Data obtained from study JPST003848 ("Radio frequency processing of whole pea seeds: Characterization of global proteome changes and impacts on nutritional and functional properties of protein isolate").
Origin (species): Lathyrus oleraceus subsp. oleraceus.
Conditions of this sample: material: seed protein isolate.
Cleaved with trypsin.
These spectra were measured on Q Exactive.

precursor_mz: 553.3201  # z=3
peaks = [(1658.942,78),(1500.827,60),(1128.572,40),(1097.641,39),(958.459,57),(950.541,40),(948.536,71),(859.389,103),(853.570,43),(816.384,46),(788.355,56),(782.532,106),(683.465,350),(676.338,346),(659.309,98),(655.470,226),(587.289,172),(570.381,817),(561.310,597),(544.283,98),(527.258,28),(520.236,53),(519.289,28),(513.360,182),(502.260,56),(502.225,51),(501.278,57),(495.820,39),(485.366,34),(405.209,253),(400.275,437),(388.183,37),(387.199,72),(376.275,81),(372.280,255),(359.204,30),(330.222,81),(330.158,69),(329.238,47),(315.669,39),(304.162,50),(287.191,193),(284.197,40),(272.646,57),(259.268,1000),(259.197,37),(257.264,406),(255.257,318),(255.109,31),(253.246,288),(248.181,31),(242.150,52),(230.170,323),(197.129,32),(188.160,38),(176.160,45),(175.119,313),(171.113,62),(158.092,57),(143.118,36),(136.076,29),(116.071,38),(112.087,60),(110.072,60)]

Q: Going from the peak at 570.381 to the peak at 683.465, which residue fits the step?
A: Here the gap is 113.084, a match for leucine or isoleucine (L/I) with its residue mass of 113.084.

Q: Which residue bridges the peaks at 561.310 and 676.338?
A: Observed difference: 115.028. Matching residue: aspartate (D). Residue mass: 115.027.

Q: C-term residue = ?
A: That is arginine (R).

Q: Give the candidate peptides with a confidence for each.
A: (tmt)-GIIGLVAEDRTER [very high]

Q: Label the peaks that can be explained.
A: 112.087 imm(R-NH3), 143.118 internal-IG-CO, 158.092 y1-NH3, 171.113 internal-IG, 175.119 y1, 230.170 whole tag, 259.197 a1, 272.646 y4-NH3++, 284.197 internal-IIG, 287.191 b1, 304.162 y2, 330.158 y5-NH3++, 372.280 a2, 387.199 y3-H2O, 388.183 y3-NH3, 400.275 b2, 405.209 y3, 485.366 a3, 502.225 internal-EDRT, 513.360 b3, 544.283 y4-NH3, 561.310 y4, 570.381 b4, 655.470 a5, 659.309 y5-NH3, 676.338 y5, 683.465 b5, 782.532 b6, 788.355 y6-NH3, 853.570 b7, 859.389 y7-NH3, 958.459 y8-NH3, 1097.641 b9, 1128.572 y10-NH3

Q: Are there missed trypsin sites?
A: 1 missed, following R10.

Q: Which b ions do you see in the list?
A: b1, b2, b3, b4, b5, b6, b7 and b9.